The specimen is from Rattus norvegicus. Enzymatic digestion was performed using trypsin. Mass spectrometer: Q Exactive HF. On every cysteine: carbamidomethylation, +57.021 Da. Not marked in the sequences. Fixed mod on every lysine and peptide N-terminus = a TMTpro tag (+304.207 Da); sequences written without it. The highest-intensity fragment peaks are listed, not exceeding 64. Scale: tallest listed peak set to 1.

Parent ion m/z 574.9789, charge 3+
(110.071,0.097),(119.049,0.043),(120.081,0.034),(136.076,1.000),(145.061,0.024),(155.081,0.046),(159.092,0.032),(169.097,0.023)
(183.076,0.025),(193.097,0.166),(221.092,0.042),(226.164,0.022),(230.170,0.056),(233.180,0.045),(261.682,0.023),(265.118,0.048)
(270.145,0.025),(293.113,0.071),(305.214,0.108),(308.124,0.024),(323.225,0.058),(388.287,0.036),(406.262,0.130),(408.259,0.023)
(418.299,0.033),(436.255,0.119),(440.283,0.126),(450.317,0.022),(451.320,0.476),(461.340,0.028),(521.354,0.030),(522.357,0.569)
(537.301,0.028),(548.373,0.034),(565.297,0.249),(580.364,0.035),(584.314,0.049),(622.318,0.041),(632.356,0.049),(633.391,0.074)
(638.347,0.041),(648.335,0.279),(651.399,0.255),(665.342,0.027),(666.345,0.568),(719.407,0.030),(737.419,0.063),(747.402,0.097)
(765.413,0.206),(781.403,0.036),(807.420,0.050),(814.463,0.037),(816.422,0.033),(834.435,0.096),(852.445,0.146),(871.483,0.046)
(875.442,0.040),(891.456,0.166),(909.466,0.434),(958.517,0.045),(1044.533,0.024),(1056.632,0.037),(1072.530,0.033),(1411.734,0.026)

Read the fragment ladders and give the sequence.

The precursor m/z of 574.9789 at charge 3+ translates to a neutral mass of 1721.915 Da.

Reading from the C-terminal end, the y series starts at water plus a proton (19.018):
y1 451.320: +432.302 = K(+304.21)
y2 522.357: +71.037 = A
y3 651.399: +129.042 = E
y4 814.463: +163.064 = Y
y5 871.483: +57.020 = G
y6 958.517: +87.034 = S
Delta mass, final y ion to intact peptide (MH+): 764.41 = a gap (residues unknown)

b ions, from the N-terminus, starting at a proton (1.007):
b1 436.255: +435.248 = M with the terminal +304.21
b2 565.297: +129.042 = E
b3 666.345: +101.048 = T
b4 765.413: +99.068 = V
b5 852.445: +87.032 = S
b6 909.466: +57.021 = G
b7 1072.530: +163.064 = Y
Step from the last b ion to MH+ less water: 632.38 = a gap (residues unknown)

Calculated mass 1721.916 Da; matched peptide METVSGYEAK.

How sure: 99%
Annotation:
451.320,y1
226.164,y1 2+
522.357,y2
261.682,y2 2+
651.399,y3
814.463,y4
871.483,y5
958.517,y6
436.255,b1
565.297,b2
666.345,b3
765.413,b4
852.445,b5
909.466,b6
1072.530,b7
633.391,y3-H2O
648.335,b3-H2O
747.402,b4-H2O
834.435,b5-H2O
891.456,b6-H2O
408.259,a1
537.301,a2
638.347,a3
737.419,a4
1044.533,a7
145.061,internal SG
193.097,internal GY-CO
221.092,internal GY
265.118,internal YE-CO
293.113,internal YE
308.124,internal SGY
136.076,immonium Y
305.214,tag ion